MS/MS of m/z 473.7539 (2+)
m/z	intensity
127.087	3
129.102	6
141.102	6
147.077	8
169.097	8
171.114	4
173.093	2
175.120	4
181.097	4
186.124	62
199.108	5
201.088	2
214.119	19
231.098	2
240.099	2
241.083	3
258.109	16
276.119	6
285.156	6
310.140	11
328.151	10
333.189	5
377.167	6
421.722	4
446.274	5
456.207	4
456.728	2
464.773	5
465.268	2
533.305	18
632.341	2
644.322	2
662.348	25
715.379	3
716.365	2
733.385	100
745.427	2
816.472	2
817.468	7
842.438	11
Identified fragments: 175.120 (y1 +R), 333.189 (y3 +AS), 446.274 (y4 +L), 533.305 (y5 +S), 662.348 (y6 +E), 733.385 (y7 +A), 214.119 (b2 +NV), 285.156 (b3 +A), 715.379 (y7-18), 716.365 (y7-17), 186.124 (a2), 171.114 (internal-VA), 173.093 (internal-AE-28), 201.088 (internal-AE)
Call: NVAESLASR
Reliability: very strong, 99%
Formula: C38H67N13O15 | Cleavages seen: 6 of 8 | Protein match: Transcription elongation factor Spt5 (spt5, Q6LXB8) | Protein positions: 14-22 | Species: Methanococcus maripaludis | Residues whose order the peaks leave open: N1-V2, A7-S8

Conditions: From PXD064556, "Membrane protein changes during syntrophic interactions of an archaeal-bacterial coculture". The study's record names Nitratidesulfovibrio vulgaris str. Hildenborough and Methanococcus maripaludis S2. Experimental condition: treatment: monoculture; material: whole cells; medium: CCMA medium, anaerobic, 37 °C; time: stationary phase. Digestion enzyme: trypsin. Mass spectrometer: Orbitrap Exploris 480. Fragmentation method: HCD.